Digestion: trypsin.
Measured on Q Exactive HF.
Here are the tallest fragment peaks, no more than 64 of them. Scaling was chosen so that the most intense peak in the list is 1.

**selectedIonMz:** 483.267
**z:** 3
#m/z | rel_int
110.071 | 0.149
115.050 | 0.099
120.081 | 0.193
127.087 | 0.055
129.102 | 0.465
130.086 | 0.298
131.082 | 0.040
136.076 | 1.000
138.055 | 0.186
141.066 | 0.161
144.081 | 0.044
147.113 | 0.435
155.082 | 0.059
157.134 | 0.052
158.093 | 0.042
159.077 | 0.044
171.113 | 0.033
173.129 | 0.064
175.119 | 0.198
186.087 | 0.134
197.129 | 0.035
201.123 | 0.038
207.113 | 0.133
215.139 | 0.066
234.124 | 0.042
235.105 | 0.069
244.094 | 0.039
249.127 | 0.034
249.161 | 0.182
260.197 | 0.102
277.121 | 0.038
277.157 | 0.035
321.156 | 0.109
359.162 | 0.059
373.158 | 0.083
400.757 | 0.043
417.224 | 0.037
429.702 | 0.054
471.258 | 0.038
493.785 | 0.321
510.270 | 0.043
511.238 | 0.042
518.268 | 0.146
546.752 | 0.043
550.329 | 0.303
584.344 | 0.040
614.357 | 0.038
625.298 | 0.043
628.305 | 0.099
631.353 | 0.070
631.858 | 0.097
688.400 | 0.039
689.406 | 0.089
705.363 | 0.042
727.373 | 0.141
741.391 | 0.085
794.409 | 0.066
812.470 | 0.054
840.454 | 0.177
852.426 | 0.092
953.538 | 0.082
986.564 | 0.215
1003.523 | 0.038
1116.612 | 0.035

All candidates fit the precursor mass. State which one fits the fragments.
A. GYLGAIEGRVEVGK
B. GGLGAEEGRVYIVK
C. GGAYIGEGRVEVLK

C

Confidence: secure, 99%
Ions assigned: {"115.05": "b2", "129.10": "y1-H2O", "130.09": "y1-NH3", "136.08": "immonium Y", "147.11": "y1", "158.09": "a3", "171.11": "IG internal", "186.09": "b3", "244.09": "GEG internal", "249.16": "YI-CO internal", "260.20": "y2", "277.16": "YI internal", "400.76": "y7 2+", "493.79": "y9 2+", "550.33": "y10 2+", "631.86": "y11 2+", "986.56": "y9"}